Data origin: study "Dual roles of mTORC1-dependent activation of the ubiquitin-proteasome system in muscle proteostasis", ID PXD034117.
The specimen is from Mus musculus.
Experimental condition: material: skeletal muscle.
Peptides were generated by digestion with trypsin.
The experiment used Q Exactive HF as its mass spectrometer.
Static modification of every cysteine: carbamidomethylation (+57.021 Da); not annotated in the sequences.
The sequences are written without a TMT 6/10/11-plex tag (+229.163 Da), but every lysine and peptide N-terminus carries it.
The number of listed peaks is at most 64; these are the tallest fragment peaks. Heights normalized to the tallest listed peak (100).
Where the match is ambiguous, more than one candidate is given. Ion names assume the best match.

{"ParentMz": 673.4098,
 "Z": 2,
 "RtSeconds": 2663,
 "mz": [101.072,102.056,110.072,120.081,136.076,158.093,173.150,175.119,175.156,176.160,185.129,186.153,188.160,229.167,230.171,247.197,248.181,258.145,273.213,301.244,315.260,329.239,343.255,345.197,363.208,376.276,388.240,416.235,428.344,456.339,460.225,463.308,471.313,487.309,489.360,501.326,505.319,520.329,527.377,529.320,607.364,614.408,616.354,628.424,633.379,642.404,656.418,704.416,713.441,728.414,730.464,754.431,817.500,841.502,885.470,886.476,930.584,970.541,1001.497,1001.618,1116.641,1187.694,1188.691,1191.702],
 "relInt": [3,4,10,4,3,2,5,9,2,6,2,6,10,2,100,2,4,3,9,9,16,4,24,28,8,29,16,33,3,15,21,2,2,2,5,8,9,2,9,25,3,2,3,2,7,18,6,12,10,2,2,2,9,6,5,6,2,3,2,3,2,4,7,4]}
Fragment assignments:
mz,ion
101.072,imm(Q)
102.056,imm(E)
230.171,whole tag
345.197,b1
376.276,y1
388.240,a2
416.235,b2
487.309,y2-H2O
501.326,a3
505.319,y2
529.320,b3
614.408,a4
616.354,y3-NH3
633.379,y3
642.404,b4
704.416,y4
713.441,b5
817.500,y5
841.502,b6
930.584,y6
970.541,b7
1001.618,y7
Hits:
- DAILAQEK (0.99)
Molecular formula: C54[13C]8H106N12[15N]2O18
Calculated monoisotopic mass: 1344.8019 Da
Precursor error: +2.4 ppm
Explained intensity: 57%
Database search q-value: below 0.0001
From protein: Filamin-A-interacting protein 1 (Filip1, Q9CS72)
Taxon: Mus musculus
Measured neutral mass: 1344.805 Da